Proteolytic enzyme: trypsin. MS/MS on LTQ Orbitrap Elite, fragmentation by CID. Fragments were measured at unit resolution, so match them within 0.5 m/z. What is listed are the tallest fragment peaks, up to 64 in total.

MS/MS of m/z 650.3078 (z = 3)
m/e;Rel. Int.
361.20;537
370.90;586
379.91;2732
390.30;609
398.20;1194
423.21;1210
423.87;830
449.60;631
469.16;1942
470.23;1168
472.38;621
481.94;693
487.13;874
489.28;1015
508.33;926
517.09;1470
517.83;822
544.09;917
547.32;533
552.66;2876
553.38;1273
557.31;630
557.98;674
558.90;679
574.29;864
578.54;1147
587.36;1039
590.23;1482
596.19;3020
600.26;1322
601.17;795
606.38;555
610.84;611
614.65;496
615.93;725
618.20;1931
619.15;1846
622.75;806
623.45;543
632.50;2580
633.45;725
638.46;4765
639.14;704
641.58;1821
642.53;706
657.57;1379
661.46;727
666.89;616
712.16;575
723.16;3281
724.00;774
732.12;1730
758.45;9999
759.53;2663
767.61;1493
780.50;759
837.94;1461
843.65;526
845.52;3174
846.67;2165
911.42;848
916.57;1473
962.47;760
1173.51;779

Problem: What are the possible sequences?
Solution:
* EQSAAMSQEAASPATVQSR (confidence 99%)

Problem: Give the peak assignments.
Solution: 390.30 y3 | 489.28 y4 | 590.23 y5 | 661.46 y6 | 758.45 y7 | 379.91 y7(2+) | 845.52 y8 | 916.57 y9 | 558.90 y11(2+) | 622.75 y12(2+) | 732.12 y14(2+) | 767.61 y15(2+) | 487.13 b5 | 618.20 b6 | 962.47 b9 | 481.94 b9(2+) | 552.66 b11(2+) | 596.19 b12(2+) | 780.50 b16(2+) | 472.38 y4-NH3 | 657.57 y13-H2O(2+) | 723.16 y14-H2O(2+) | 398.20 b4-H2O | 469.16 b5-H2O | 600.26 b6-H2O | 508.33 b10-H2O(2+) | 1173.51 b12-H2O | 587.36 b12-H2O(2+) | 759.53 y7 M+1

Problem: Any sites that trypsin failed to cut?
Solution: None.

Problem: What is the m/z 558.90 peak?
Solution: The ion y11(2+) accounts for m/z 558.90: the last 11 residues (EAASPATVQSR), charge 2+.

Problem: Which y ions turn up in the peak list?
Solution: y3, y4, y5, y6, y7, y8, y9, y11, y12, y14 and y15.

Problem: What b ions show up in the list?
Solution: b5, b6, b9, b11, b12 and b16.